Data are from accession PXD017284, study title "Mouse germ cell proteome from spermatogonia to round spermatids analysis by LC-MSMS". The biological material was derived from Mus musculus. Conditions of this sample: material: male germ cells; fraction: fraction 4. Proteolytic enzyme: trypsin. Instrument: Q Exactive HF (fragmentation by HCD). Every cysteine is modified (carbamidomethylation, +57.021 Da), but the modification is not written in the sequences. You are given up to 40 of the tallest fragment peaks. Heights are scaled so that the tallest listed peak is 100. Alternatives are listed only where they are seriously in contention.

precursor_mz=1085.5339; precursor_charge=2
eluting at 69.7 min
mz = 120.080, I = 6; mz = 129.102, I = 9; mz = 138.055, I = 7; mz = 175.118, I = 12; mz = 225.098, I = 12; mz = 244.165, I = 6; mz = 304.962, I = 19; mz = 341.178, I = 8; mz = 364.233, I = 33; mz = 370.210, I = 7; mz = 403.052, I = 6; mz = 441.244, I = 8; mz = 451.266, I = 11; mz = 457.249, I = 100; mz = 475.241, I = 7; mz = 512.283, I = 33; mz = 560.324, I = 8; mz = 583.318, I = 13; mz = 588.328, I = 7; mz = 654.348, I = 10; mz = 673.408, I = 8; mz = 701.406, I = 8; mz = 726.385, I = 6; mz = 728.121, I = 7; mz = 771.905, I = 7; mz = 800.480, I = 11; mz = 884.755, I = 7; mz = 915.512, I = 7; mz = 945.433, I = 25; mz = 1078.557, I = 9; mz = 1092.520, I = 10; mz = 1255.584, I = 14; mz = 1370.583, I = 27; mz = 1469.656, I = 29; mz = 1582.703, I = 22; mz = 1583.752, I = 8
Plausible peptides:
1) ILHSHLVDYFPEFDGPQR, confident, 99%
Mods: none
Elemental formula: C101H144N26O28
Precursor mass error: -5.1 ppm
Share of listed intensity explained: 64%
Backbone bonds with an ion: 10 of 17
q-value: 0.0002
Protein: Guanine nucleotide-binding protein subunit alpha-11 (Gna11, P21278)
Position in protein: 283-300
Species: Mus musculus
Annotation: 120.080: Imm-F | 175.118: y1 | 225.098: int HS | 364.233: b3 | 451.266: b4 | 457.249: y4 | 475.241: int LHSH | 588.328: b5 | 673.408: a6 | 701.406: b6 | 800.480: b7 | 915.512: b8 | 945.433: y8 | 1078.557: b9 | 1092.520: y9 | 1255.584: y10 | 1370.583: y11 | 1469.656: y12